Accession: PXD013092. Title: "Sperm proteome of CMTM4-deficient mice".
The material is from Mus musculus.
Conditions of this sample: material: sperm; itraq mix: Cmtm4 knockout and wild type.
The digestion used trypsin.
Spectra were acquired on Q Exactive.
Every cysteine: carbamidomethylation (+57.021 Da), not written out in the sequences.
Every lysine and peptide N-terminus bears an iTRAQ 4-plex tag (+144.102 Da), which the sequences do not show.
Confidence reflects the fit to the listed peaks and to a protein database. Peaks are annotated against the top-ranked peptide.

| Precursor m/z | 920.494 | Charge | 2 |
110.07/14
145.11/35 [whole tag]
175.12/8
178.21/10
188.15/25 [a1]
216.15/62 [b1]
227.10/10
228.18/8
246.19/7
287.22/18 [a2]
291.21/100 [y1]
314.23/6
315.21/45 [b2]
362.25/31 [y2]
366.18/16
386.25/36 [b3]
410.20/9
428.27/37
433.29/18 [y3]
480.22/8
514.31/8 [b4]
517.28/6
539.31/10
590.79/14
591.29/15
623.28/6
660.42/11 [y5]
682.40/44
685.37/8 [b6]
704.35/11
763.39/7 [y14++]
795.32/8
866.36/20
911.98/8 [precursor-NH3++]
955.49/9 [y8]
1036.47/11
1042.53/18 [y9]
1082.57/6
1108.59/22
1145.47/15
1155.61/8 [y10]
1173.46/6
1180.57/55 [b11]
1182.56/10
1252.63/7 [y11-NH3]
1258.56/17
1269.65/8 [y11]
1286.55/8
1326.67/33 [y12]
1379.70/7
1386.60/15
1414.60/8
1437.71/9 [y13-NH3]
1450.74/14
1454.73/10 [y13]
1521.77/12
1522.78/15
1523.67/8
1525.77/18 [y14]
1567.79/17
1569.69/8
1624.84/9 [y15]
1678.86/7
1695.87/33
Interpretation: AVAQGNLSSADVQAAK with a sodium ion in place of a proton (+21.982 Da); the site is not settled, highly likely
Species: Mus musculus
Precursor neutral mass: 1838.973 Da